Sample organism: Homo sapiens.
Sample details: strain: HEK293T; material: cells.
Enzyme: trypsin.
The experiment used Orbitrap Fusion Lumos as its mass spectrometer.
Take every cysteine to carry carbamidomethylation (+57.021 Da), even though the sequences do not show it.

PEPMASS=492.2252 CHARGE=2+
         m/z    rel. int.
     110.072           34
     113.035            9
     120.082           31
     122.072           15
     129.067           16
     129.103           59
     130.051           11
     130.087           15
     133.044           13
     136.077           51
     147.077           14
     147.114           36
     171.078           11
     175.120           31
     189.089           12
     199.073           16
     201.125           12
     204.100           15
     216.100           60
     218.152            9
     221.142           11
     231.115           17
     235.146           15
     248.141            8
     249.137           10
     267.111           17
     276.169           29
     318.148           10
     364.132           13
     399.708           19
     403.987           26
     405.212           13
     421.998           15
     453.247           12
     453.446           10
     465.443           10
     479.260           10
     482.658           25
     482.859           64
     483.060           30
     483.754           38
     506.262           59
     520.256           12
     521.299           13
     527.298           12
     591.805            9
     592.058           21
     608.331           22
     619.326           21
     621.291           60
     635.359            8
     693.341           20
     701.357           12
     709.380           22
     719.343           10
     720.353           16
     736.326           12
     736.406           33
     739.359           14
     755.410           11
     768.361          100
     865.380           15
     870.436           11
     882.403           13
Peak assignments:
175.120  y1 +R
276.169  y2 +T
405.212  y3 +E
506.262  y4 +T
621.291  y5 +D
768.361  y6 +F
882.403  y7 +N
216.100  b2 +TN
865.380  y7-NH3
199.073  b2-NH3
120.082  Imm-F
Peptide candidates:
#1 TNFDTETR (confidence 99%)
Modified residues: none
Mass error: +0.3 ppm
Matched intensity: 30%
Backbone bonds with an ion: 7 of 7
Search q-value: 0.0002
Protein match: Centrosomal protein of 97 kDa (CEP97, Q8IW35)
Residues whose order the peaks leave open: none